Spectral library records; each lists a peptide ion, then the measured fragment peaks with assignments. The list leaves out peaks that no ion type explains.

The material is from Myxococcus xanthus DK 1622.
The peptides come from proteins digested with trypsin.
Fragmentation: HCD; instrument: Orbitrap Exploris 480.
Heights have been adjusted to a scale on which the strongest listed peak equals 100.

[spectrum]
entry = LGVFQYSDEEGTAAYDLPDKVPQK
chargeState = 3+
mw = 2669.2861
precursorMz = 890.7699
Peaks
MZ 270.181 INT 51 b(3)
MZ 276.134 INT 46 int FQ
MZ 341.185 INT 9 int PDK
MZ 372.224 INT 100 y(3)
MZ 389.256 INT 19 a(4)
MZ 406.234 INT 19 y(7) 2+
MZ 417.250 INT 12 b(4)
MZ 462.779 INT 9 y(8) 2+
MZ 545.308 INT 15 b(5)
MZ 599.389 INT 10 y(5)
MZ 751.889 INT 11 y(14) 2+
MZ 811.468 INT 51 y(7)
MZ 880.940 INT 10 y(16) 2+
MZ 924.555 INT 19 y(8)
MZ 938.453 INT 14 y(17) 2+
MZ 981.968 INT 58 y(18) 2+
MZ 1063.506 INT 87 y(19) 2+
MZ 1119.021 INT 29 y(20)-NH3 2+
MZ 1127.531 INT 29 y(20) 2+
MZ 1201.065 INT 32 y(21) 2+
MZ 1273.680 INT 17 y(11)
MZ 1344.718 INT 10 y(12)
Confidence: 0.99